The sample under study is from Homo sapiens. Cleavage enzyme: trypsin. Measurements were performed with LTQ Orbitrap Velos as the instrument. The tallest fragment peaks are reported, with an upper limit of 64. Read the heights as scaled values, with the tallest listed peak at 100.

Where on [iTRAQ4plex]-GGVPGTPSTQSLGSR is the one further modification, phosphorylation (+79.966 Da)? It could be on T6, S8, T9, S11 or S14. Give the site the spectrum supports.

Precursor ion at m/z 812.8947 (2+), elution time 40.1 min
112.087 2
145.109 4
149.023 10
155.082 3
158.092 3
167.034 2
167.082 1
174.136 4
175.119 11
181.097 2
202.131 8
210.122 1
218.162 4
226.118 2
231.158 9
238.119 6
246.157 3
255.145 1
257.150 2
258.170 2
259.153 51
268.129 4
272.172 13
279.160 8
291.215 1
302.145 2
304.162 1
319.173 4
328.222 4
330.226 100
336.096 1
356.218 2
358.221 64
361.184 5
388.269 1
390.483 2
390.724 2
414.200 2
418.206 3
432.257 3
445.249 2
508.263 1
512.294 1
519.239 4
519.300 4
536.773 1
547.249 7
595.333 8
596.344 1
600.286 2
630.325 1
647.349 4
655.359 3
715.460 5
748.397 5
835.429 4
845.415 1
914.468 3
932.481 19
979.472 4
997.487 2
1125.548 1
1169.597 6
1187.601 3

The site that agrees with y8+ at 835.429 and y9+ at 932.481 is T6 and not S8. Localization to T6 is in line with y7+ at 748.397, y8+ at 835.429 and y9+ at 932.481; localization to T9 is not. ion(s): y6+ at 647.349, y7+ at 748.397 and y9+ at 932.481 | fits: T6 | does not fit: S11. site: T6 | peptide: [iTRAQ4plex]-GGVPGT[Phospho]PSTQSLGSR.

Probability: 0.99
Ion assignments: y1+ (175.119) | y3+ (319.173) | y4+ (432.257) | y6+ (647.349) | y7+ (748.397) | y8+ (835.429) | y9+ (932.481) | b1+ (202.131) | b2+ (259.153) | b3+ (358.221) | b5+ (512.294) | y1-NH3+ (158.092) | y3-NH3+ (302.145) | y6-NH3+ (630.325) | y9-H2O+ (914.468) | y10-H3PO4++ (508.263) | y11-H3PO4++ (536.773) | y12-H3PO4+ (1169.597) | b6-H3PO4+ (595.333) | a1+ (174.136) | a2+ (231.158) | a3+ (330.226) | int. PG (155.082) | int. PGT[Phospho] (336.096) | int. PSTQ (414.200) | R-NH3 immonium (112.087) | whole tag (145.109) | b6-H3PO4+ M+1 (596.344)